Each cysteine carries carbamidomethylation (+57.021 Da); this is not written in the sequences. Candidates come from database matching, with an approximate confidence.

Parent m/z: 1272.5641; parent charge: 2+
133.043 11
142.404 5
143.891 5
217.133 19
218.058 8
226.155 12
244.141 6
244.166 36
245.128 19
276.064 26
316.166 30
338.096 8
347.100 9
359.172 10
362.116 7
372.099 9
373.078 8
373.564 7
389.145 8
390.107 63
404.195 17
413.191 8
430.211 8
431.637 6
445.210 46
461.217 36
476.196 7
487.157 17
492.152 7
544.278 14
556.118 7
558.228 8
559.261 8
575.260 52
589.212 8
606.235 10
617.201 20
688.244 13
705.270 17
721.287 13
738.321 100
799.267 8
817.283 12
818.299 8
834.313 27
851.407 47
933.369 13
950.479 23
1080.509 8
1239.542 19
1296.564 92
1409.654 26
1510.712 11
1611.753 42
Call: CDNPFAEVTTLGCEVIYNGCPK, probability 99%
Explained intensity: 88%
Ions assigned: 738.32 [y6] | 1296.56 [y11] | 390.11 [b3] | 575.26 [y5] | 851.41 [y7] | 445.21 [internal-PFAE] | 1611.75 [y14] | 244.17 [y2] | 461.22 [y4] | 316.17 [internal-PFA] | 834.31 [b7] | 276.06 [b2] | 1409.65 [y12] | 950.48 [y8] | 617.20 [b5-NH3] | 217.13 [internal-PF-CO] | 245.13 [internal-PF] | 1239.54 [y10] | 404.20 [y3] | 705.27 [b6] | 487.16 [b4] | 544.28 [internal-PFAEV] | 933.37 [b8] | 688.24 [b6-NH3] | 721.29 [y6-NH3] | 226.16 [y2-H2O] | 817.28 [b7-NH3] | 1510.71 [y13] | 133.04 [a1] | 359.17 [internal-NPF] | 372.10 [b3-H2O] | 347.10 [internal-GCE] | 430.21 [internal-NPFA] | 218.06 [internal-GC] | 373.08 [b3-NH3] | 558.23 [y5-NH3] | 362.12 [a3]

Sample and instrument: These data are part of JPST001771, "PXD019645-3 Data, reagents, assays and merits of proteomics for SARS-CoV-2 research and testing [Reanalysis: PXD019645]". The sample: material: cells. Proteins were cut into peptides with trypsin. Acquisition was done on Orbitrap Fusion Lumos.